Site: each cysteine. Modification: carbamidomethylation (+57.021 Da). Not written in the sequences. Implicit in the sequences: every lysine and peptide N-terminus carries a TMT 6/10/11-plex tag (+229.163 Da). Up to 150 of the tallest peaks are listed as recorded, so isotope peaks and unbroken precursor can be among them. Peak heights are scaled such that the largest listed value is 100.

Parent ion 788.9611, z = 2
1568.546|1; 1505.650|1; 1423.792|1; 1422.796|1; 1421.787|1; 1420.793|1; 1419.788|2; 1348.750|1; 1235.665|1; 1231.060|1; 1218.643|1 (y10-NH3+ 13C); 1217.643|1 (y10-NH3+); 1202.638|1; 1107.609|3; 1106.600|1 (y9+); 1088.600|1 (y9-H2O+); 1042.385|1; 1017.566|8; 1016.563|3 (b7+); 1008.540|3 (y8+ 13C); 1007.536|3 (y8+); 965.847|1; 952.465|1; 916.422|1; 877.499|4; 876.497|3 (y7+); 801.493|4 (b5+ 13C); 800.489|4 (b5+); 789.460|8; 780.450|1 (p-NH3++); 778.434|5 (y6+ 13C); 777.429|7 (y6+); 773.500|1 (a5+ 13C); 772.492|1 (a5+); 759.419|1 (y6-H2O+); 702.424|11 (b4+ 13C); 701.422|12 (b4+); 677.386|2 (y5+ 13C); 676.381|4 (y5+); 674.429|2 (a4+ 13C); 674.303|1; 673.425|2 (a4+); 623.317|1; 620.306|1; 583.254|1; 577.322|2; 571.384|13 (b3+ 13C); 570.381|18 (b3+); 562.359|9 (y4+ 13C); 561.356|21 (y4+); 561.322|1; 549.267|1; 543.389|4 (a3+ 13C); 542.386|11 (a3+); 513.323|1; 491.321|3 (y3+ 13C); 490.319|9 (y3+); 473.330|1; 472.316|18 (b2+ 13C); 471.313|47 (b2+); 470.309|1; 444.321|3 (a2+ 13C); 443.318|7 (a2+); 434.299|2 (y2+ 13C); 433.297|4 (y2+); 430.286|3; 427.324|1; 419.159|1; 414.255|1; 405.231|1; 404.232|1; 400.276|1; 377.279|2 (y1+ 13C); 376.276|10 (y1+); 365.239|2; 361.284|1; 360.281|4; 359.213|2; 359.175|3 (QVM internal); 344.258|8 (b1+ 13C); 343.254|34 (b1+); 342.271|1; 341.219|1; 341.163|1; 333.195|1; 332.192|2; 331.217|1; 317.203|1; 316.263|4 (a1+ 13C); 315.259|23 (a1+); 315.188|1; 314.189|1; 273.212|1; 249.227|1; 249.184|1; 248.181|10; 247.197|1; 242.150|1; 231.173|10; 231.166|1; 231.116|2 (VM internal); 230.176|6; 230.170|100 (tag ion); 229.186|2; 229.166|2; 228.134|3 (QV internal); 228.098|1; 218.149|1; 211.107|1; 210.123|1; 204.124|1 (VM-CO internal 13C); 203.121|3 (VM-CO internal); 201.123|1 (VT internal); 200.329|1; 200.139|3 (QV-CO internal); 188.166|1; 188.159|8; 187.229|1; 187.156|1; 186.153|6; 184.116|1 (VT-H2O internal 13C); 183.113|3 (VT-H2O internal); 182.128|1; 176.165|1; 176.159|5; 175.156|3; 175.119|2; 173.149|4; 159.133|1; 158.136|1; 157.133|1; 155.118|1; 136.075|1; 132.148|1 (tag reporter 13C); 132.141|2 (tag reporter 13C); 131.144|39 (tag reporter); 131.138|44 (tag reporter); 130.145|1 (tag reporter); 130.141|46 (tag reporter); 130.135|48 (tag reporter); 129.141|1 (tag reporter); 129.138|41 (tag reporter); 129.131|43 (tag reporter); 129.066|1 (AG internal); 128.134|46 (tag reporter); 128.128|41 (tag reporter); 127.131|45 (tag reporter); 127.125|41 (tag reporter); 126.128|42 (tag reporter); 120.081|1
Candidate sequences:
1. LQVMVTDAGGK, near certain
Formula: C63[13C]8H123N15[15N]2O20S
Monoisotopic mass: 1575.9060 Da
Mass error: +1.0 ppm
Share of listed intensity explained: 86%
Cleavages seen: 10 of 10
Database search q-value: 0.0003
Stretches of unproven order: none

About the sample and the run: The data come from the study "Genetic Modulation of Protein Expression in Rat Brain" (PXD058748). Species sampled: Rattus norvegicus. Conditions of this sample: material: whole brain. The digesting enzyme was trypsin. Spectra were acquired by HCD fragmentation; the instrument was Orbitrap Fusion.